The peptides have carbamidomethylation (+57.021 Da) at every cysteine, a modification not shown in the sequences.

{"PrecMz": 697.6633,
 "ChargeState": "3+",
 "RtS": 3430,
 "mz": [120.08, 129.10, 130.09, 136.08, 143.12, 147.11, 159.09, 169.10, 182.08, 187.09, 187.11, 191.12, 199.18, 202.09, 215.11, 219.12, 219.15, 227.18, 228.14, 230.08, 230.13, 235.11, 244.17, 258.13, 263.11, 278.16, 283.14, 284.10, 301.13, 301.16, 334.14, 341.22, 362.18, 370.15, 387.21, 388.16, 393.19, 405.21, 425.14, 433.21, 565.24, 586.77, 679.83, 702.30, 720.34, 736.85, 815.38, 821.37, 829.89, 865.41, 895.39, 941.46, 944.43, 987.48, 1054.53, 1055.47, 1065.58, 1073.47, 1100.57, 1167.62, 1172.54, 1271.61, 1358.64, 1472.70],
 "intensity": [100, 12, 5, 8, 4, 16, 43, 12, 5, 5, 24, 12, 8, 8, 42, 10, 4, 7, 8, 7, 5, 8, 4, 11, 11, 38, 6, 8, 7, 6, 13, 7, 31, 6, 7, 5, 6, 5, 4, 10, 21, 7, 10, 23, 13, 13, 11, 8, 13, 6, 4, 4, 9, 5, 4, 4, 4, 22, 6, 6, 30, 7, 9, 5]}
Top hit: VDFAWNSVVEEIHGDDMK
Match confidence: 0.99
Mods: none | Intensity explained: 78% | Backbone bonds with an ion: 15 of 17 | Observed mass: 2089.968 Da | Residues the ladder does not order: V1-D2, G14-D15
Annotation:
ion	m/z
y1	147.11
y2	278.16
y3	393.19
y5	565.24
y6	702.30
y7	815.38
y8	944.43
y9	1073.47
y10	1172.54
y10++	586.77
y11	1271.61
y12	1358.64
y12++	679.83
y13	1472.70
y13++	736.85
y14++	829.89
y15++	865.41
b2	215.11
b3	362.18
b4	433.21
y1-H2O	129.10
y1-NH3	130.09
y9-H2O	1055.47
y14-NH3++	821.37
a2	187.11
FA-CO internal	191.12
NS internal	202.09
FA internal	219.12
AW-CO internal	230.13
DF-CO internal	235.11
AW internal	258.13
DF internal	263.11
WN internal	301.13
DFA internal	334.14
HGDD internal	425.14
imm. F	120.08
imm. W	159.09

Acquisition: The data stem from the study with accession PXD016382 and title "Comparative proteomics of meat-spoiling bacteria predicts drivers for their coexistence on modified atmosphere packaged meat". The sample: material: bacterial cells; medium: meat simulation medium; time: exponential growth phase. Proteins were subjected to digestion with trypsin. MS/MS on Q Exactive HF-X, fragmentation by HCD.